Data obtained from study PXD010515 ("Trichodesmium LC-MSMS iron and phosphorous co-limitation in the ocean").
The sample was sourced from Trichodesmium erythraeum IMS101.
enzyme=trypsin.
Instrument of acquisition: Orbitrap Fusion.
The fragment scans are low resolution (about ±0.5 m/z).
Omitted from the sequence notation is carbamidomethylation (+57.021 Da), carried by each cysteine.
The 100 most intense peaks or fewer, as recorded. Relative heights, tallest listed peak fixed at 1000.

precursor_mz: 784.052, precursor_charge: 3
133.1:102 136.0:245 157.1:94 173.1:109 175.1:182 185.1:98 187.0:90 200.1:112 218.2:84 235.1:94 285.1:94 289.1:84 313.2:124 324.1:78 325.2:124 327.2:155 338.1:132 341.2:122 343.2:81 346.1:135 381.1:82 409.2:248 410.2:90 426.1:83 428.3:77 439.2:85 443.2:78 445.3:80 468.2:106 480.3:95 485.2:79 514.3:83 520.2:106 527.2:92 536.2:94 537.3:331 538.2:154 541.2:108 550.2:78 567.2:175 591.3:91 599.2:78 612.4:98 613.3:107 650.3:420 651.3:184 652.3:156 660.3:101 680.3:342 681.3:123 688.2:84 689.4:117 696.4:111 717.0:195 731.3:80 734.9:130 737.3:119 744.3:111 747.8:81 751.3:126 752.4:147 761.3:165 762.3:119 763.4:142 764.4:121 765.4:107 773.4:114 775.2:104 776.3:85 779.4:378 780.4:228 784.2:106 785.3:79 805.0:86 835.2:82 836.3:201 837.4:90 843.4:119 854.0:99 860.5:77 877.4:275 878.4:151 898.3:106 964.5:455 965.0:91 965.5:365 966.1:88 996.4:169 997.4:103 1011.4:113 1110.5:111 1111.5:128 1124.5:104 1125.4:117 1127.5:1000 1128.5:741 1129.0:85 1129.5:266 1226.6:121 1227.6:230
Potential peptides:
1) GWHDALVGCQVYSNLLQAYR	high, 99%
Monoisotopic mass: 2349.1324 Da | Matched intensity: 52% | Cleavages seen: 15 of 19 | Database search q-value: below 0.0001 | Source protein: Polysaccharide pyruvyl transferase domain-containing protein (Tery_2508, Q111W0) | Protein positions: 278-297 | Protein's organism: Trichodesmium erythraeum | Order not shown by the fragments: G1-H3, D4-A5, G8-C9
Explained peaks: 1127.5 [y9], 1128.5 [y9 M+1], 964.5 [y8], 650.3 [y5], 779.4 [b7], 680.3 [b6], 537.3 [y4], 877.4 [y7], 409.2 [y3], 136.0 [immonium Y], 780.4 [b7 M+1], 836.3 [b8 or y14++], 651.3 [y5 M+1], 175.1 [y1], 567.2 [b5], 996.4 [b9], 761.3 [b7-H2O], 538.2 [y4 M+1], 878.4 [y7 M+1], 763.4 [y6], 338.1 [y2], 751.3 [a7], 681.3 [b6 M+1], 1226.6 [y10], 737.3 [b13++], 1110.5 [y9-NH3], 520.2 [y4-NH3], 468.2 [a4], 1124.5 [b10], 997.4 [b9 M+1], 612.4 [b11++], 157.1 [y1-H2O], 410.2 [y3 M+1], 381.1 [b3], 550.2 [b5-NH3], 860.5 [y7-NH3]